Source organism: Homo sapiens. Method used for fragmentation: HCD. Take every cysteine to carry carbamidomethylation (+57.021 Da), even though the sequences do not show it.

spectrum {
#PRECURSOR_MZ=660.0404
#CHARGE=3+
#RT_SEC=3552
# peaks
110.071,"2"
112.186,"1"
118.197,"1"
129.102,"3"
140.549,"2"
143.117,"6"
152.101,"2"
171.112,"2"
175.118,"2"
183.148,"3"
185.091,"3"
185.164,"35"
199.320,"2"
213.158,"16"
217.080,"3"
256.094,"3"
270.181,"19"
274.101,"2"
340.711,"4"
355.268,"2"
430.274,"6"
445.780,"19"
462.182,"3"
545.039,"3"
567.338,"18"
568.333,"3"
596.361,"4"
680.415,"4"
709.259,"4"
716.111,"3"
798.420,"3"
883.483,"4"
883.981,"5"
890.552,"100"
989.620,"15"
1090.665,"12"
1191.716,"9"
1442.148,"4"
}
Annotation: 110.071 is imm. H, 143.117 is int GL-CO, 171.112 is int GL, 175.118 is y1, 185.164 is a2, 213.158 is b2, 217.080 is int SE, 270.181 is b3, 274.101 is int GSE, 340.711 is y6^2, 430.274 is y4, 445.780 is y8^2, 567.338 is y5, 596.361 is y11^2, 680.415 is y6, 798.420 is y15^2, 883.483 is y17^2, 883.981 is y17^2 iso1, 890.552 is y8, 989.620 is y9, 1090.665 is y10, 1191.716 is y11
ID: LVGLGSEMTTVPLLHAAIR
ID confidence: secure, 99%
Competing matches: none found
Modifications: none; Mass error: -4.4 ppm; Bond coverage: 11 of 18; Source protein: Sorbitol dehydrogenase (SORD, Q00796); Species: Homo sapiens